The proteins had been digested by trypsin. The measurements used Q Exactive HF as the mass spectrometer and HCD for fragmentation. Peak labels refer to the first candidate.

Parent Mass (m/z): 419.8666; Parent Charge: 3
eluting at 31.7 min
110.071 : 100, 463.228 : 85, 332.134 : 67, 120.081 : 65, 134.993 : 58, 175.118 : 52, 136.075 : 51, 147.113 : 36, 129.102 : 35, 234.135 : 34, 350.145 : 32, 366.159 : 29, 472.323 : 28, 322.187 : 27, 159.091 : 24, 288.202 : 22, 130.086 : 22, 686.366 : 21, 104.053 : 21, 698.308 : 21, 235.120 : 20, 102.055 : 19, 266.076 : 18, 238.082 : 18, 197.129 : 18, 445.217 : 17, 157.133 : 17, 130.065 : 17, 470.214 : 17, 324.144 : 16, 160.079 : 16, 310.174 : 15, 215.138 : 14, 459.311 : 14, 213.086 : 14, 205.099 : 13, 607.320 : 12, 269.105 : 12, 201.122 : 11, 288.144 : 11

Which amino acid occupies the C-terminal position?
Q, that is, glutamine.

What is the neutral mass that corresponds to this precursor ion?
1256.578 Da, the result of (m/z minus 1.00728) times 3.

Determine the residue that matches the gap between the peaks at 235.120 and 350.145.
For a gap of 115.025, the match is aspartate (D), with residue mass 115.027.

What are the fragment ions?
470.21	y(3)
698.31	y(5)
235.12	b(2)
350.15	b(3)
463.23	b(4)
332.13	b(3)-H2O
445.22	b(4)-H2O
366.16	int. PMH
104.05	M immonium
110.07	H immonium
159.09	W immonium

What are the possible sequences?
- HPDLPPMHWQ	near certain

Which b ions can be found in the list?
b2, b3 and b4.